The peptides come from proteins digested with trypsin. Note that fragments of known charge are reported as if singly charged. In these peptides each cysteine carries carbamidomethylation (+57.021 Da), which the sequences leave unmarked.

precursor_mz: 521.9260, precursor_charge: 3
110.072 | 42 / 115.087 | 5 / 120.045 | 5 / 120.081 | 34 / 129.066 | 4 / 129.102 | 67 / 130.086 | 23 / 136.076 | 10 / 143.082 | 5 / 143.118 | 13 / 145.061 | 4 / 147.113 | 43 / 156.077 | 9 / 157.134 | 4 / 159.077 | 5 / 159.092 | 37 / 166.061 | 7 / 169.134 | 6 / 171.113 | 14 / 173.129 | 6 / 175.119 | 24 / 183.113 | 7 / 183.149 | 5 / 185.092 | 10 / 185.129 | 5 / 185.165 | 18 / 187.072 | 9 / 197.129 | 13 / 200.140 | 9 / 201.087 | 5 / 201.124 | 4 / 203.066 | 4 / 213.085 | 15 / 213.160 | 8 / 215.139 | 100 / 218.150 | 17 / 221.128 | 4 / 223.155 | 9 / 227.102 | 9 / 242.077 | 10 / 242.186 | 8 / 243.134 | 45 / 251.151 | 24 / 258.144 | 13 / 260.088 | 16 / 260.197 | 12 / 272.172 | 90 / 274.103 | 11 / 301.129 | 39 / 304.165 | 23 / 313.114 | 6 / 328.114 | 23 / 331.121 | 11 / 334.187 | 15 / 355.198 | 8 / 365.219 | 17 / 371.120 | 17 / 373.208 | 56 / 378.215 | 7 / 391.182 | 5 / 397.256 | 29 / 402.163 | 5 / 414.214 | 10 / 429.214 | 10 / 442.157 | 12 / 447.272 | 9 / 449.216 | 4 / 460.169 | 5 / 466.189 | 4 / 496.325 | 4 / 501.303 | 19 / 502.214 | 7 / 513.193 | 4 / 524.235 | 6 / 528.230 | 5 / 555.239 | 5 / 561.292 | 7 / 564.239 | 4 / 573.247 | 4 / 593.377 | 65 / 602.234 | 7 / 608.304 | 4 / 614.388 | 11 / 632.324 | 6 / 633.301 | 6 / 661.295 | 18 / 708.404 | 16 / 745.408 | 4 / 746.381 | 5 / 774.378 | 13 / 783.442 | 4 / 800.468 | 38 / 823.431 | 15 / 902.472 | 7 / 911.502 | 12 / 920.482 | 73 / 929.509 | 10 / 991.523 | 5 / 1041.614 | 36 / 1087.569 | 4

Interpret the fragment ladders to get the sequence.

The precursor appears at m/z 521.9260 with charge 3+; its neutral mass is 1562.756 Da.

Stepping through the y ions from the C-terminus, beginning from water plus a proton (19.018):
y1 147.113: +128.095 = K
y2 260.197: +113.084 = L/I
y3 397.256: +137.059 = H
y4 496.325: +99.069 = V
y5 593.377: +97.052 = P
y6 708.404: +115.027 = D
y7 823.431: +115.027 = D
y8 920.482: +97.051 = P
y9 991.523: +71.041 = A
Interval from the last y ion to the full peptide (MH+): 572.24 = residues left unassigned

b series read N-terminus first; origin at a proton (1.007):
b2 243.134: +242.127 = a gap that may be E + L/I, or K + N (this step gives no order)
b(n) 502.214: +259.080 = a gap that may be C(+57.02) + V, or M + Q (this step gives no order)
b(n) 573.247: +71.033 = A

Combined: <242.127><259.080>AAPDDPVHLK. These steps give only the mass of each gap. L stands for leucine or isoleucine, which have the same mass.

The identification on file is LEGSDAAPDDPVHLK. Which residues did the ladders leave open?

242.127: LE, 242.127 by calculation
259.080: GSD, 259.080 by calculation
Calculated mass 1562.758 Da; observed 1562.756 Da.

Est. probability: 99%
Peak labels: immonium H at 110.072; y1-H2O at 129.102; y1-NH3 at 130.086; y1 at 147.113; a2 at 215.139; GSD-H2O internal at 242.077; y2-H2O at 242.186; b2 at 243.134; GSD internal at 260.088; y2 at 260.197; EGS internal at 274.103; PDD internal at 328.114; PVH internal at 334.187; y3 at 397.256; PVHL internal at 447.272; DPVH internal at 449.216; y4 at 496.325; b5 at 502.214; PDDPV internal at 524.235; b6-H2O at 555.239; b6 at 573.247; y5 at 593.377; PDDPVH internal at 661.295; y6 at 708.404; y7 at 823.431; y8-H2O at 902.472; y8 at 920.482; y9 at 991.523